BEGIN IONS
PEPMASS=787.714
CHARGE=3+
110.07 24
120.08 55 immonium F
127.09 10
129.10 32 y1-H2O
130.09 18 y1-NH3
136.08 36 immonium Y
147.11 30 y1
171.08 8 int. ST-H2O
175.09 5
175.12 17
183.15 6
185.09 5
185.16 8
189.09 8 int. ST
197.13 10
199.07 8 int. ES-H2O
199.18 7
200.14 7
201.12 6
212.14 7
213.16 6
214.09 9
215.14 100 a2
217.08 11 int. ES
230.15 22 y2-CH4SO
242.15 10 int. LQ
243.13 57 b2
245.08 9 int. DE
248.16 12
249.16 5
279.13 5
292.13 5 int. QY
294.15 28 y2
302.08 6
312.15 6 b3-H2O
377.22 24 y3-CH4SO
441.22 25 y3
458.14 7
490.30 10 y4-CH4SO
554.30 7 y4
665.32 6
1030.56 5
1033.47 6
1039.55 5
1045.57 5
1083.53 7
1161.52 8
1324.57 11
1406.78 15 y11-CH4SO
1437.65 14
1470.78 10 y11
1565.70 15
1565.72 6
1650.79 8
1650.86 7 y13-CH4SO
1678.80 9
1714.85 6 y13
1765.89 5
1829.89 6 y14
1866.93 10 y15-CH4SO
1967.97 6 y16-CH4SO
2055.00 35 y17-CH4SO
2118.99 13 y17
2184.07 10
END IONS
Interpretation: IESTTDEDLRDQYLQIFM[+15.9949]K (prob. 0.90)
PTMs: oxidation on M18
Molecular formula: C102H161N25O37S
Bonds covered: 8 of 18
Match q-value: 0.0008
Precursor neutral mass: 2360.120 Da
Order taken from the database: I1-E2, S3-T5, E7-D8, L9-Q15

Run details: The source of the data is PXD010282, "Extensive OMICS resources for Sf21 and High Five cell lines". Species in the dataset: Spodoptera frugiperda and Trichoplusia ni. Recorded for this sample: strain: Sf21; material: cells; extract: tryptic peptides, high pH reversed-phase prefractionated; method: MaxQuant Andromeda peak list, HCD FTMS. The peptides come from proteins digested with trypsin. The peak lists were processed by MaxQuant, which moves fragments of known charge to their 1+ m/z.